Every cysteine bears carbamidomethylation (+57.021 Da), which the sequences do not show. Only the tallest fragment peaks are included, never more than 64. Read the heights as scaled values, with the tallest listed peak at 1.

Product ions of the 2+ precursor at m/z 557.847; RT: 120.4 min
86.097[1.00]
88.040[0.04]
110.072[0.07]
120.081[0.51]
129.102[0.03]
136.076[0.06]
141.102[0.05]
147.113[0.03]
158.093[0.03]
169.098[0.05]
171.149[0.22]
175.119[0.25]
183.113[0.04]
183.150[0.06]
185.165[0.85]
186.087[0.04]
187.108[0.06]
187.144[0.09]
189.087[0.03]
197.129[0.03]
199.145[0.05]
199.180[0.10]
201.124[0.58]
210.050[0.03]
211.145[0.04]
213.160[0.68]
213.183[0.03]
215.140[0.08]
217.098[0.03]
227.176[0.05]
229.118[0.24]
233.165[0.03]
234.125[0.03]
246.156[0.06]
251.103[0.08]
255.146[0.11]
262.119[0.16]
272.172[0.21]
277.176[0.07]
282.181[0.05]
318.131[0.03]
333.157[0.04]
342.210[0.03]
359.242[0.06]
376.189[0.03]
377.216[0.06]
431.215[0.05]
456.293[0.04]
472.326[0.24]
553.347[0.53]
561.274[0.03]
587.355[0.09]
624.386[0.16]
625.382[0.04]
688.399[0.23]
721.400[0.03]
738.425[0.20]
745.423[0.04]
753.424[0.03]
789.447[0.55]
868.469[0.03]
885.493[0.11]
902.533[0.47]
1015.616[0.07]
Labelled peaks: 175.119: y1, 246.156: y2, 359.242: y3, 472.326: y4, 587.355: y5, 688.399: y6, 789.447: y7, 902.533: y8, 1015.616: y9, 213.160: b2, 158.093: y1-NH3, 342.210: y3-NH3, 185.165: a2, 187.144: int IT-CO, 197.129: int IT-H2O, 199.180: int LI-CO, 201.124: int DI-CO, 215.140: int IT, 227.176: int LI, 229.118: int DI, 318.131: int TTD, 431.215: int ITTD, 86.097: immonium L/I, 88.040: immonium D
Proposed sequence: VLITTDILAR (confidence 0.75) or VLITTDLLAR (confidence 0.20)
I/L variants: identical fragment masses.
Neutral mass: 1113.679 Da

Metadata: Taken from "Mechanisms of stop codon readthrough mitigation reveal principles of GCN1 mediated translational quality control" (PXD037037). The study's record names Caenorhabditis elegans and Homo sapiens. enzyme=trypsin. Setup: Q Exactive HF, HCD.